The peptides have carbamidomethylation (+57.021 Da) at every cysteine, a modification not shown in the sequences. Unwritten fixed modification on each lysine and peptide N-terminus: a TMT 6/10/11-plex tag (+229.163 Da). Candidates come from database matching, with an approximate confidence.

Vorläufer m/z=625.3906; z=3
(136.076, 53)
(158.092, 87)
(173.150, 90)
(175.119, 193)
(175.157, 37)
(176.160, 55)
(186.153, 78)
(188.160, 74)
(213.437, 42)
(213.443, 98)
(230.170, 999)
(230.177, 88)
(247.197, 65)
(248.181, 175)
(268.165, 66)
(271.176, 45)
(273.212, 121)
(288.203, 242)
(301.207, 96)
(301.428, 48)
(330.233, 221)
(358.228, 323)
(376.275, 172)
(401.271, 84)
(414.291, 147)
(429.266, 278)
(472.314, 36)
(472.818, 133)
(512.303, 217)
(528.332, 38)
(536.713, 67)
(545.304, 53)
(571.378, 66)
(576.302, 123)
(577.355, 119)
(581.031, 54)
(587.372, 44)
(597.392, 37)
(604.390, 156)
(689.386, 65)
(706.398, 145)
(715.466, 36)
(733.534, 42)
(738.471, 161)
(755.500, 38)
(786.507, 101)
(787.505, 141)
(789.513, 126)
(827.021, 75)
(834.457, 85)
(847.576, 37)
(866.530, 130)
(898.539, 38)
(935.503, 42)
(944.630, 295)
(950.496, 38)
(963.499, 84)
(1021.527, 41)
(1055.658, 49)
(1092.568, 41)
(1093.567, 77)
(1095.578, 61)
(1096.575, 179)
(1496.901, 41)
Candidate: QAM(+15.99)LLQPNKK
Confidence: firm
Next best: none close
Modified residues: oxidation on M3; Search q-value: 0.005; Source protein: V-type proton ATPase subunit C 1 (Atp6v1c1, Q9Z1G3); Residues: 317-326; Taxon: Mus musculus; Observed mass: 1873.150 Da; Cleavage: one end was not made by the enzyme; Stretches of unproven order: L5-Q6
Fragment annotation:
230.170: cleaved tag
330.233: a1
358.228: b1
376.275: y1
401.271: a2
429.266: b2
472.818: y4++
512.303: b3-CH4SO
528.332: y5-NH3++
576.302: b3
689.386: b4
733.534: y2
738.471: b5-CH4SO
847.576: y3
866.530: b6-CH4SO
944.630: y4
1055.658: y5-NH3

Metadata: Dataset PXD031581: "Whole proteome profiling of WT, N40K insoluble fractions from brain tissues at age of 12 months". organism=Mus musculus. Recorded for this sample: run type: fraction series; material: hippocampus; time: 12 months of age; extract: RIPA-insoluble fraction (8 M urea, 2% SDS); tmt mix: wild type and N40K transgenic; fraction: 34. The sample was digested using trypsin. The spectra come from Q Exactive HF, and fragmentation was by HCD.